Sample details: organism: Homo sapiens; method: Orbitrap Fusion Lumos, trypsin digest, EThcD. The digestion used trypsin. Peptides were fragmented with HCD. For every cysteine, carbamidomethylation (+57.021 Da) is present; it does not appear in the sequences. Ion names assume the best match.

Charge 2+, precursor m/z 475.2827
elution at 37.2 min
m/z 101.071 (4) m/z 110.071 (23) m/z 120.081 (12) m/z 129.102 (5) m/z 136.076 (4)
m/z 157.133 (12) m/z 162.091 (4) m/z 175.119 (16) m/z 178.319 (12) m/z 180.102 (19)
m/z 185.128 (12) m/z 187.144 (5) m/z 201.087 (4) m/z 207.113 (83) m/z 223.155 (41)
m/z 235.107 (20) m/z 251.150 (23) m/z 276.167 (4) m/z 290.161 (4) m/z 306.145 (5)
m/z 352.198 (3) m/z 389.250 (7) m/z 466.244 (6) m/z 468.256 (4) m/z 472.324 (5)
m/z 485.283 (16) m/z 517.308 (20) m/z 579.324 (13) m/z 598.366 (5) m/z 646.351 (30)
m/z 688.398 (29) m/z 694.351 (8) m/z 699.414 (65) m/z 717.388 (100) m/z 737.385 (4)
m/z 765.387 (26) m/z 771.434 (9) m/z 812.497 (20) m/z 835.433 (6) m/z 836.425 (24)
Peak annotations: 175.119 = y1 | 485.283 = y5 | 598.366 = y6 | 699.414 = y7 | 812.497 = y8 | 251.150 = b2 | 352.198 = b3 | 468.256 = y5-NH3 | 223.155 = a2 | 110.071 = imm H
Interpretation: HITLPGVGR
Match confidence: 0.99
PTMs: none; Molecular formula: C42H72N14O11; Error: +0.4 ppm; Backbone bonds with an ion: 5 of 8; Stretches of unproven order: P5-G8